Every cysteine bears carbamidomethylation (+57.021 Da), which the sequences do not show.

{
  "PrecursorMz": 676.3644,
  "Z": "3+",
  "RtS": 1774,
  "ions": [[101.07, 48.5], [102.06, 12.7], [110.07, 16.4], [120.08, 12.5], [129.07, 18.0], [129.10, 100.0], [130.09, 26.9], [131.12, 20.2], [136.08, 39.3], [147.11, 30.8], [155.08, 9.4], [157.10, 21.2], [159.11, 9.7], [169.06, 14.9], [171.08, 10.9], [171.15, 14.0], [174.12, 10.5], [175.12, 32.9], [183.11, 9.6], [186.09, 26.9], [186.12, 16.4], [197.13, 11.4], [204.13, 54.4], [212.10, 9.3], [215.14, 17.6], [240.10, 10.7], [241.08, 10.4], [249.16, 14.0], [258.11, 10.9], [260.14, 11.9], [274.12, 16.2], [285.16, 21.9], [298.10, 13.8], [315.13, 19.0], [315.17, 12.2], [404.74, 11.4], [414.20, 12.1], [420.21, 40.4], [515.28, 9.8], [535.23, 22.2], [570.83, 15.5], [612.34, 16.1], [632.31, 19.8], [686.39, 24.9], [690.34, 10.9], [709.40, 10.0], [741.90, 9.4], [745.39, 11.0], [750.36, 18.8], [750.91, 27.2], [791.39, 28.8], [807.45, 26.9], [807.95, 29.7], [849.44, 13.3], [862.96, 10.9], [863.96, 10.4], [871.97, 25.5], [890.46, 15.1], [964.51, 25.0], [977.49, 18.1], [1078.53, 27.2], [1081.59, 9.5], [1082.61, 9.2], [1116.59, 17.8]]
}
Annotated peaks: [(129.10, "a2"), (204.13, "y2"), (101.07, "imm(Q)"), (420.21, "y4"), (147.11, "y1"), (807.95, "y15++ isotope"), (750.91, "y14++"), (186.09, "internal-GQ"), (130.09, "y1-NH3"), (807.45, "y15++"), (871.97, "y16++"), (964.51, "y18++"), (686.39, "y13++"), (535.23, "y5"), (285.16, "b3"), (157.10, "b2"), (315.13, "internal-GQE"), (750.36, "y7"), (1116.59, "y11"), (186.12, "y2-H2O"), (849.44, "y8"), (102.06, "imm(E)"), (315.17, "y3-H2O"), (414.20, "b4"), (258.11, "internal-QE"), (862.96, "y16-H2O++"), (240.10, "internal-QE-H2O"), (155.08, "internal-PG"), (741.90, "y14-H2O++")]
Proposed peptide: VGQEIEVRPGIVSKDSEGK, 0.99
Modifications: none | Molecular formula: C86H147N25O31 | Calculated monoisotopic mass: 2026.0695 Da | Mass error: +0.9 ppm | Species: Homo sapiens | Observed mass: 2026.071 Da | Order not fixed by the main ion series: V7-R8, P9-I11, S13-K14, S16-E17

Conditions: The sample was obtained from Homo sapiens. Sample details: strain: HUVEC (primary human umbilical vein endothelial cells); material: endothelial cells; treatment: interleukin 1-beta; extract: cytoplasmic fraction; method: Q Exactive, data-dependent acquisition, label-free. Digestion of the proteins employed trypsin. The fragmentation method was HCD.